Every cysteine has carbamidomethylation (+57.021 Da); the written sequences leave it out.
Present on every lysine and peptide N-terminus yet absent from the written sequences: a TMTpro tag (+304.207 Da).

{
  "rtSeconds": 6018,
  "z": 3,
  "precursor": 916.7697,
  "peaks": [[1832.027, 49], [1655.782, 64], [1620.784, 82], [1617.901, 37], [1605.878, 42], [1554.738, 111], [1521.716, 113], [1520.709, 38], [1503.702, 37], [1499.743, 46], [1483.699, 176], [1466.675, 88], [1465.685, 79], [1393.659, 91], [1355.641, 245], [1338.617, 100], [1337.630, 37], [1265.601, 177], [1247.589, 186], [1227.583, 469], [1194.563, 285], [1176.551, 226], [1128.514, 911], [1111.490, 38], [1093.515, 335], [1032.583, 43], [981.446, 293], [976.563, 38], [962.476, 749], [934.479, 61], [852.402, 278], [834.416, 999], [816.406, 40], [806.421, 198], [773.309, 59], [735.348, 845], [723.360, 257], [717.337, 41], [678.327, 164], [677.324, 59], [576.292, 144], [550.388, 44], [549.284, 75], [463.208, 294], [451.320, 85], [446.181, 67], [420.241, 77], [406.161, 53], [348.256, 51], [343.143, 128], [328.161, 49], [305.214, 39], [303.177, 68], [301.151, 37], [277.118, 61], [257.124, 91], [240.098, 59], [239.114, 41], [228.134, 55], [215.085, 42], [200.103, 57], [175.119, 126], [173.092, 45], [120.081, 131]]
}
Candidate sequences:
* DEEGVQMTAQQVFEEFICQR [very strong, 99%]
Modified residues: only the fixed ones | Calculated monoisotopic mass: 2747.2856 Da | Error: +0.6 ppm | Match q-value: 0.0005 | Species: Rattus norvegicus | Observed mass: 2747.287 Da | Stretches of unproven order: none
Ions assigned: 834.416 -> b5, 1128.514 -> y8, 735.348 -> b4, 962.476 -> b6, 1227.583 -> y9, 1093.515 -> b7, 463.208 -> y3, 981.446 -> y7, 1194.563 -> b8, 852.402 -> y6, 723.360 -> y5, 1355.641 -> y10, 1176.551 -> b8-H2O, 806.421 -> a5, 1247.589 -> b9-H2O, 1265.601 -> b9, 1483.699 -> y11, 678.327 -> b3, 576.292 -> y4, 120.081 -> F immonium, 175.119 -> y1, 1521.716 -> b11, 1554.738 -> y12, 1338.617 -> y10-NH3, 1393.659 -> b10, 257.124 -> int(QQ), 1466.675 -> y11-NH3, 1620.784 -> b12, 1465.685 -> y11-H2O, 420.241 -> b1, 549.284 -> b2, 303.177 -> y2, 446.181 -> y3-NH3, 1655.782 -> y13, 277.118 -> int(FE), 934.479 -> a6, 200.103 -> int(AQ), 228.134 -> int(VQ), 406.161 -> int(FEE), 328.161 -> int(AQQ), 173.092 -> int(TA), 717.337 -> b4-H2O, 816.406 -> b5-H2O, 305.214 -> whole tag, 1111.490 -> y8-NH3, 301.151 -> int(TAQ), 1503.702 -> b11-H2O, 1337.630 -> y10-H2O

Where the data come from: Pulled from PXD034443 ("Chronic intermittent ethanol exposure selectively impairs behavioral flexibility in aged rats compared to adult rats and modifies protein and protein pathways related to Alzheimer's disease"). The sample analysed here came from Rattus norvegicus. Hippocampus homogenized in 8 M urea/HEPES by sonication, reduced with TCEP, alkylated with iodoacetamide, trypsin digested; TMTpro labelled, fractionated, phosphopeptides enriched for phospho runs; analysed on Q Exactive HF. Sample details: material: hippocampus; time: aged (70 weeks old at start); tmt mix: ethanol gavage and water gavage rats; fraction: 19. Proteins were proteolysed with trypsin. Instrument of acquisition: Q Exactive HF.